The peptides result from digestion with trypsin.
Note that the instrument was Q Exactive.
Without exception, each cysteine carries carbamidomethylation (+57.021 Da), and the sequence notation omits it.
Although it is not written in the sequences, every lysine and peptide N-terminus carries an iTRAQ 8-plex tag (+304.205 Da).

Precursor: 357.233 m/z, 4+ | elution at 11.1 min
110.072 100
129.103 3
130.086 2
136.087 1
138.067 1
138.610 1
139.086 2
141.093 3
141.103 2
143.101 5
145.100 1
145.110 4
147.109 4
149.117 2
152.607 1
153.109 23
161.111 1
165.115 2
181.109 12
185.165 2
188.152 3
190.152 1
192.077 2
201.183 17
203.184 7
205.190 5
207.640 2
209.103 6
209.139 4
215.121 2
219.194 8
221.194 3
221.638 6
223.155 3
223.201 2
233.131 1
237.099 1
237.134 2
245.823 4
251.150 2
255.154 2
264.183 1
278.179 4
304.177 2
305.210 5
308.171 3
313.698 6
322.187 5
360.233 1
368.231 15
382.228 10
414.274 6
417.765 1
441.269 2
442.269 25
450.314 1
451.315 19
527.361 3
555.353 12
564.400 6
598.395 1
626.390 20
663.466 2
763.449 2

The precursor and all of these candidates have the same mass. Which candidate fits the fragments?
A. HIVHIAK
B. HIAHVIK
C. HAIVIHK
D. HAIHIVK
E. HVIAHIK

The answer is B.

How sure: secure
Marked peaks:
110.072: imm. H
181.109: AH-CO internal
209.103: AH internal
209.139: HV-CO internal
221.638: b1++
237.134: HV internal
255.154: b4+++
278.179: b2++
305.210: cleaved tag
308.171: AHV internal
313.698: b3++
322.187: IAH internal
382.228: b4++
414.274: a1
442.269: b1
451.315: y1
527.361: a2
555.353: b2
564.400: y2
598.395: a3
626.390: b3
663.466: y3
763.449: b4